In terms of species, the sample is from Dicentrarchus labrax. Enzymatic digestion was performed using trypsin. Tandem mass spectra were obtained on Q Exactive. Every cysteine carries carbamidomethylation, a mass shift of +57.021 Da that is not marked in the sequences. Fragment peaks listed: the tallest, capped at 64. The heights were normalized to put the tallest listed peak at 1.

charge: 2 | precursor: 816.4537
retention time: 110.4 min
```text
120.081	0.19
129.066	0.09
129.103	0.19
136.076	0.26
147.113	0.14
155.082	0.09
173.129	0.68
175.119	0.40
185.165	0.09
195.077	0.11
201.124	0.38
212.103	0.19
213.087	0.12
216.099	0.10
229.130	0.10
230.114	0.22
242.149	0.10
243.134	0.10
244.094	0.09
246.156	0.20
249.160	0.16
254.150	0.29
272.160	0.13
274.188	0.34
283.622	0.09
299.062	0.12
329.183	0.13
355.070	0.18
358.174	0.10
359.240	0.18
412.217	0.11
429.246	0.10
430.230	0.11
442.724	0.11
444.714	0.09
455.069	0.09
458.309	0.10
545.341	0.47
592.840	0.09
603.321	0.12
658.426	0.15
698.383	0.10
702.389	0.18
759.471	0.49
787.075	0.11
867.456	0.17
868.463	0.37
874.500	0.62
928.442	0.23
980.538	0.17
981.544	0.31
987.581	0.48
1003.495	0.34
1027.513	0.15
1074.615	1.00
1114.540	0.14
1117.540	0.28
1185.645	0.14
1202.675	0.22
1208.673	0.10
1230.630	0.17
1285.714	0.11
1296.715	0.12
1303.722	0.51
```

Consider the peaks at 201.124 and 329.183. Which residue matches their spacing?
The step is 128.059; glutamine (Q) has residue mass 128.059 and matches it.

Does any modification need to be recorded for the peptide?
None.

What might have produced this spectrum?
SLQTQSLDTLSVLAR - high

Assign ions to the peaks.
a2 173.13; y1 175.12; b2 201.12; internal-QT-18 212.10; internal-QS 216.10; y2-17 229.13; internal-QT 230.11; internal-LQ 242.15; y2 246.16; b3 329.18; internal-QTQ 358.17; y3 359.24; b4-18 412.22; b4 430.23; y4 458.31; y5 545.34; y11-18^2 592.84; y6 658.43; y7 759.47; y8 874.50; y9 987.58; y10 1074.62; y11-17 1185.65; y11 1202.68; y12-18 1285.71; y12 1303.72
Looks chimeric with: ASLMLNWDVSNGVAR, 2+, precursor 816.91. Ions: b3 272.16; y6 603.32; y7 702.39; y9 1003.50; b10 1117.54; y11 1230.63